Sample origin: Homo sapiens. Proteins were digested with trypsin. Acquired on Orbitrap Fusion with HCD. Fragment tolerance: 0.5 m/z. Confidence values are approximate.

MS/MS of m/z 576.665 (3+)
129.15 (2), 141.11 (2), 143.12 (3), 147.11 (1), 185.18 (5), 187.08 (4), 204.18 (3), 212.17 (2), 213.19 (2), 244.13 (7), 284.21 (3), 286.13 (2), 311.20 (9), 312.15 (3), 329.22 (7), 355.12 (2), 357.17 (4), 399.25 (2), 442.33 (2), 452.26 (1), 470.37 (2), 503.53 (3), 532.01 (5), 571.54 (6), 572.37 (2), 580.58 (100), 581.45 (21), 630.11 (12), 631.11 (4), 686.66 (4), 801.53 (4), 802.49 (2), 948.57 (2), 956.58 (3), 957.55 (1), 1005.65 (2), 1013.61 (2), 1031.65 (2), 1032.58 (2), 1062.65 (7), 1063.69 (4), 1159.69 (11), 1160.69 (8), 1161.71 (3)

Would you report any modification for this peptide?
No modifications to list.

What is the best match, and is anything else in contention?
1. ADGILVPGGFGIRGTLGK | confident, 99%

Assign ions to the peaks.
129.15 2 ?
141.11 2 ?
143.12 3 ?
147.11 1 y1
185.18 5 ?
187.08 4 b2
204.18 3 y2
212.17 2 ?
213.19 2 ?
244.13 7 b3
284.21 3 ?
286.13 2 ?
311.20 9 y9-18(3+) or y9-17(3+)
312.15 3 ?
329.22 7 a4
355.12 2 ?
357.17 4 b4
399.25 2 ?
442.33 2 a5
452.26 1 ?
470.37 2 ?
503.53 3 y10(2+)
532.01 5 y11(2+)
571.54 6 y12-18(2+)
572.37 2 ?
580.58 100 y12(2+)
581.45 21 ?
630.11 12 y13(2+)
631.11 4 ?
686.66 4 y14(2+)
801.53 4 y8
802.49 2 y8+i
948.57 2 y9
956.58 3 ?
957.55 1 ?
1005.65 2 y10
1013.61 2 ?
1031.65 2 ?
1032.58 2 ?
1062.65 7 y11
1063.69 4 y11+i
1159.69 11 y12
1160.69 8 y12+i
1161.71 3 ?